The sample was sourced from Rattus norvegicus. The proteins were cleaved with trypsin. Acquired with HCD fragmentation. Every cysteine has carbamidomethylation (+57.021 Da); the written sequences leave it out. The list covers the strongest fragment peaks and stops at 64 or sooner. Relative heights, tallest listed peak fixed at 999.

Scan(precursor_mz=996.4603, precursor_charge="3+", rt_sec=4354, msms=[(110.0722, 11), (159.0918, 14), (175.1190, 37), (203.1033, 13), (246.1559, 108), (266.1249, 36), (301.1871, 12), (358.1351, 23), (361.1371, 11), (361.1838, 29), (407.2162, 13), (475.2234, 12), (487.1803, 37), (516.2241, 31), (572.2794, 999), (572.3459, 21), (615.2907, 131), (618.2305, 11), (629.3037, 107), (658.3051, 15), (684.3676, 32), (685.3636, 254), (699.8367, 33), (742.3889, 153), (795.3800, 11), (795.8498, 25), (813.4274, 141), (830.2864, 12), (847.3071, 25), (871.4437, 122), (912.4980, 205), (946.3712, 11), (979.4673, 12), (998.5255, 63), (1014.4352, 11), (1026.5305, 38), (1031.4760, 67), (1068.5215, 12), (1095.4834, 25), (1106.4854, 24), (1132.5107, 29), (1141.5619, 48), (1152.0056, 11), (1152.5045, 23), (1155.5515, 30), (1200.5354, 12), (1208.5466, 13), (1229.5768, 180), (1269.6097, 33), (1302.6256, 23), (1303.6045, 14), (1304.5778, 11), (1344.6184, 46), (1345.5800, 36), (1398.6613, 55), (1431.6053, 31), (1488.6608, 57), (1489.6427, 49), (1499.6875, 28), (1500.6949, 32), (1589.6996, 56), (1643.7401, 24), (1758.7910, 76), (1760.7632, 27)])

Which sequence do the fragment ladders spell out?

The precursor, m/z 996.4603 with charge state 3+, has neutral mass 2986.359 Da.

From a start of water plus a proton (19.018), the y ions read from the C-terminal end:
y1 175.1190: +156.1012 = R
y2 246.1559: +71.0369 = A
y3 361.1838: +115.0279 = D
y4 475.2234: +114.0396 = N
y5 572.2794: +97.0560 = P
y6 685.3636: +113.0842 = L/I
y7 871.4437: +186.0801 = W
y8 1031.4760: +160.0323 = C(+57.02)
y9 1132.5107: +101.0347 = T
y10 1229.5768: +97.0661 = P
y 1488.6608: +259.0840 = possibly C(+57.02) + V, or M + Q (order not shown)
y 1589.6996: +101.0388 = T
Whole peptide (MH+) minus the last y ion: 1397.67 = an open gap

Reading the b ions from the N-terminus, with a proton (1.007) as the start:
b2 266.1249: +265.1176 = possibly H + Q (order not shown)
b4 516.2241: +250.0992 = possibly S + Y (order not shown)
b5 629.3037: +113.0796 = L/I
b6 742.3889: +113.0852 = L/I
b7 813.4274: +71.0385 = A
b8 912.4980: +99.0706 = V
b9 1026.5305: +114.0325 = N
b10 1141.5619: +115.0314 = D
b11 1269.6097: +128.0478 = Q
b12 1398.6613: +129.0516 = E
b 1758.7910: +360.1297 = an open gap

Putting the steps together: (265.1176 Da)(250.0992 Da)LLAVNDQET(259.0840 Da)PTCWLPNDAR. This is not a full sequence. Mass does not tell L from I, so L stands for either.

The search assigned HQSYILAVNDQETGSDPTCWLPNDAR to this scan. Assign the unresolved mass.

- HQ: calculated 265.117, observed 265.1176
- SY: calculated 250.095, observed 250.0992
- GSD: calculated 259.080, observed 259.0840
Calculated mass 2986.352 Da; observed 2986.359 Da.

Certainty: 99%
What each peak is:
  110.0722 imm. H
  159.0918 imm. W
  175.1190 y1
  246.1559 y2
  266.1249 b2
  358.1351 internal-NDQ
  361.1371 internal-TGSD
  361.1838 y3
  407.2162 b7++
  475.2234 y4
  487.1803 internal-NDQE
  516.2241 b4
  572.2794 y5
  615.2907 y10++
  629.3037 b5
  658.3051 internal-PTCWL
  685.3636 y6
  699.8367 b12++
  742.3889 b6
  813.4274 b7
  871.4437 y7
  912.4980 b8
  1014.4352 y8-NH3
  1026.5305 b9
  1031.4760 y8
  1132.5107 y9
  1141.5619 b10
  1152.0056 b20++
  1152.5045 b20++ isotope
  1208.5466 b21++
  1229.5768 y10
  1269.6097 b11
  1398.6613 b12
  1488.6608 y13
  1589.6996 y14
  1758.7910 b16